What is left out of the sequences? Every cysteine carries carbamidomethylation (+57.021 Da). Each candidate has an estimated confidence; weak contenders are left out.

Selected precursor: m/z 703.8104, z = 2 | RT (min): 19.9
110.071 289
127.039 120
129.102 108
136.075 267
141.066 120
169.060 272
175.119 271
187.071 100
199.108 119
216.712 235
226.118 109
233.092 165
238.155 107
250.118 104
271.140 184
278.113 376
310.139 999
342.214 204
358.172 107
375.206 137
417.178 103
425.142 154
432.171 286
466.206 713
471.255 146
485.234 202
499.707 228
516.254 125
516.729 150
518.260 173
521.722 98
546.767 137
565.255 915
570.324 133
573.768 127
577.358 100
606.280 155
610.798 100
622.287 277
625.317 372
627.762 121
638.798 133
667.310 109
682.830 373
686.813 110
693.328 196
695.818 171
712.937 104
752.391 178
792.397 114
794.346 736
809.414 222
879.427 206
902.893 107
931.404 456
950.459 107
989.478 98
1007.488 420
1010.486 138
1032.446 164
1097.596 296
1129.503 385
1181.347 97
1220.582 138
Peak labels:
y1 +R 175.119
y5 606.280
y7 +GM 794.346
y8 +H 931.404
y8^2 466.206
y9 +T 1032.446
y9^2 516.729
y10 +P 1129.503
y10^2 565.255
b2 +YN 278.113
a2 250.118
internal-STQD 432.171
H immonium 110.071
Y immonium 136.075
Possible peptides:
#1 YNPTHGMSTQDR, probability 0.99
Elemental formula: C57H87N19O21S; Error: +1.3 ppm; Share of listed intensity explained: 37%; Cleavages seen: 6 of 11; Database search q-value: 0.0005; Precursor neutral mass: 1405.606 Da; Order not fixed by the main ion series: Y1-N2, G6-M7, S8-D11

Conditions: The sample comes from Phaffia rhodozyma. Sample details: strain: CBS 6938; material: cells; time: 12 h culture; extract: K-ε-GG ubiquitin remnant peptide enrichment. Protease for the digest: trypsin. Instrument and fragmentation method: Q Exactive HF-X, HCD.